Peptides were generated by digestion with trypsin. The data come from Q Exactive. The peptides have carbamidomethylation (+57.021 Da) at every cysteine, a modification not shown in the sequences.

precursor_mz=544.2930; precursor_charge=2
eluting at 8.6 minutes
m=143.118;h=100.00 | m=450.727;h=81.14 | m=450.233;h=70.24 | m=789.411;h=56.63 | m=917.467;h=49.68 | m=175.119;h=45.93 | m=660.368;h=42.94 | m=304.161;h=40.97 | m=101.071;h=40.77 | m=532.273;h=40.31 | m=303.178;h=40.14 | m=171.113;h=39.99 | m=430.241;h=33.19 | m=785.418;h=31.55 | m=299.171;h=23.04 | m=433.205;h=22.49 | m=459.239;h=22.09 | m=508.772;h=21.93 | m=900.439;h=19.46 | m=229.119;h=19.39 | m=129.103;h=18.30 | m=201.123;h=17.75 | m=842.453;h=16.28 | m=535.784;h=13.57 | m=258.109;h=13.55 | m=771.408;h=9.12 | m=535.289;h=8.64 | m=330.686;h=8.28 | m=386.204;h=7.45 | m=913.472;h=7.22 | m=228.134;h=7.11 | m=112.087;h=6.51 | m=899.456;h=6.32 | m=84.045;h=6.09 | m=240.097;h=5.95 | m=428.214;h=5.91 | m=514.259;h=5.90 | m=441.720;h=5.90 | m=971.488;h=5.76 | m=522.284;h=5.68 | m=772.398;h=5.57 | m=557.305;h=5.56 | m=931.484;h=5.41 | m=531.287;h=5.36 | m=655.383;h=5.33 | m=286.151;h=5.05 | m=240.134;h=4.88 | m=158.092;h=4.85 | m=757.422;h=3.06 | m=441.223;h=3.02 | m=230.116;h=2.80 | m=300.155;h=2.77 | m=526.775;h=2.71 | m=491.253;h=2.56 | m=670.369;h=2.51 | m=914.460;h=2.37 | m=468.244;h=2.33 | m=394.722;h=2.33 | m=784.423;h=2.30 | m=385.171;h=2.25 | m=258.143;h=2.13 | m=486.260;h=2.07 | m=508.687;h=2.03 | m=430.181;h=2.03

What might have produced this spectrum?
AVQEKVEER
Est. probability: 99%
Other contenders: none

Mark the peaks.
a(2): 143.118
y(7)-NH3^2: 450.727
y(7)-H2O^2: 450.233
y(6): 789.411
y(7): 917.467
y(1): 175.119
y(5): 660.368
y(2): 304.161
imm(Q): 101.071
y(4): 532.273
b(2): 171.113
b(3): 299.171
y(3): 433.205
y(7)^2: 459.239
y(8)^2: 508.772
y(7)-NH3: 900.439
p-NH3^2: 535.784
int QE: 258.109
y(6)-H2O: 771.408
p-H2O^2: 535.289
y(5)^2: 330.686
y(6)-H2O^2: 386.204
b(8): 913.472
int VQ: 228.134
imm(R-NH3): 112.087
y(7)-H2O: 899.456
imm(E-H2O): 84.045
int QE-H2O: 240.097
b(4): 428.214
y(4)-H2O: 514.259
b(6): 655.383
y(2)-H2O: 286.151
int EK-H2O: 240.134
y(1)-NH3: 158.092
int QE-CO: 230.116
b(7): 784.423
int EK: 258.143
int EKVE: 486.260
Probably mixed in: VEATRVEQR [z=2] - b(2) 229.119, b(3) 300.155, y(2) 303.178, y(4) 531.287, b(5) 557.305, b(7) 785.418